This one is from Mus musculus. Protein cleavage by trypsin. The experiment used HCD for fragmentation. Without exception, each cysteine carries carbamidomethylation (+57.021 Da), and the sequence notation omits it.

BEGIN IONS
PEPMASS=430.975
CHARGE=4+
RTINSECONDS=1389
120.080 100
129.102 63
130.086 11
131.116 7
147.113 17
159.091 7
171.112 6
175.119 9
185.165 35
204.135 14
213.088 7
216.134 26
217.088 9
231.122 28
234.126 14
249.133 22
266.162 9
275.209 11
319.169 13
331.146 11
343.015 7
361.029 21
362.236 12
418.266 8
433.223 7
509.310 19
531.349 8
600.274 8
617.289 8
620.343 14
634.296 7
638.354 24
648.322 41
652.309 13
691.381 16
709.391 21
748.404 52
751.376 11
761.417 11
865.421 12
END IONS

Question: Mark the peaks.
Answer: {"Imm-F": 120.080, "y1-H2O": 129.102, "y1-NH3": 130.086, "y1": 147.113, "int(PD)": 213.088, "int(SK)": 216.134, "b2-NH3": 249.133, "b2": 266.162, "y2": 275.209, "y4": 509.310, "y5-H2O": 620.343, "b6-H2O": 634.296, "y5": 638.354, "b6": 652.309, "y6-H2O": 691.381, "y6": 709.391, "b7": 751.376, "b8": 865.421}

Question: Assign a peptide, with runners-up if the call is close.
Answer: KHPDSSVNFAEFSKK
Estimated confidence: firm